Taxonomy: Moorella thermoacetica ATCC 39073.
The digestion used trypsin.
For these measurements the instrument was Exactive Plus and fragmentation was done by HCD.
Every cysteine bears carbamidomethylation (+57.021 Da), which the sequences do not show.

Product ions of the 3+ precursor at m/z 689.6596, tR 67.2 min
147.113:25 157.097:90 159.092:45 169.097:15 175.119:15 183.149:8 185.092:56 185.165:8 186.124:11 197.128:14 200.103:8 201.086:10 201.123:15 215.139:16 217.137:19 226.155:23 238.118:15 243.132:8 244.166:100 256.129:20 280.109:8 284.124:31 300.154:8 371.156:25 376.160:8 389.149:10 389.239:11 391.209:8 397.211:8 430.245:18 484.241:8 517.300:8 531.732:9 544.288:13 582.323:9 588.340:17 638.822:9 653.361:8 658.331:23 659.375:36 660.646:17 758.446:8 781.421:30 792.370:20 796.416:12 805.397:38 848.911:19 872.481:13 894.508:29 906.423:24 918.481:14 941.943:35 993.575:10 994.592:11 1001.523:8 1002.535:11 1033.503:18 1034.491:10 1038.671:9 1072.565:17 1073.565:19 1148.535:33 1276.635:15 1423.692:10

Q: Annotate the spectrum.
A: y1 +K 147.113, y2 +P 244.166, y3 +W 430.245, y4 +N 544.288, y5 +N 658.331, y6 +F 805.397, y7 +L 918.481, y8 +D 1033.503, y9 +D 1148.535, y10 +K 1276.635, y10^2 638.822, y11 +F 1423.692, y12^2 +C 792.370, y13^2 +L 848.911, y14^2 +D 906.423, y15^2 +A 941.943, y16^3 +P 660.646, b2 +SP 185.092, b3 +A 256.129, b4 +D 371.156, b5 +L 484.241, b3-H2O 238.118, a2 157.097, int. PA 169.097, int. PAD 284.124, int. ADL 300.154, int. FNN 376.160, int. DLC 389.149, int. PADL 397.211, immonium W 159.092

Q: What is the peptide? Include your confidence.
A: SPADLCFKDDLFNNWPK
ID confidence: secure
Probable second peptide in the scan: KPELNAQLVAENVAAQLEK [z=3] - b2 226.155, y3 389.239, y4 517.300, b5 582.323, b6 653.361, y6 659.375, b7 781.421, y8 872.481, b8 894.508, b9 993.575, y9 1001.523, y10 1072.565